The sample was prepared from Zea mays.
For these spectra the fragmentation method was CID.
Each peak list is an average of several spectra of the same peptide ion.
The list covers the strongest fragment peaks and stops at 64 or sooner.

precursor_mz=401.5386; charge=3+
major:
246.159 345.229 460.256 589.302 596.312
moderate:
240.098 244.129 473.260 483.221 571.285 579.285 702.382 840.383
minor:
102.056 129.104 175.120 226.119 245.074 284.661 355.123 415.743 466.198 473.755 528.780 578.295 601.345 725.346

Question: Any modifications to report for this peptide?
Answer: No modification to report.

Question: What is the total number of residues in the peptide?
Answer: Peptide length = 10 residues.

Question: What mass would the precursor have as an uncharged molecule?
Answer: Take the m/z, subtract 1.00728, multiply what remains by 3, and you get 1201.594 Da.

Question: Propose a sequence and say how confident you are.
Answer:
* EQDKIEDVAR (prob. 99%)

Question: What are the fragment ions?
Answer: a1 102.056 | y1 175.120 | b2-H2O 240.098 | int(DK) 244.129 | y2 246.159 | y3 345.229 | b3-H2O 355.123 | y7²⁺ 415.743 | y4 460.256 | y8²⁺ 473.260 | y8²⁺ isotope 473.755 | b4-H2O 483.221 | y9-NH3²⁺ 528.780 | y5-H2O 571.285 | y5 589.302 | b5-H2O 596.312 | y6 702.382 | b6-H2O 725.346 | b7-H2O 840.383

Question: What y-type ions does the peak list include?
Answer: y1, y2, y3, y4, y5, y6, y7 and y8.

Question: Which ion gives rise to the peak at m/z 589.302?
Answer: m/z 589.302 is identified as y5, representing the last 5 residues (EDVAR), charge 1+.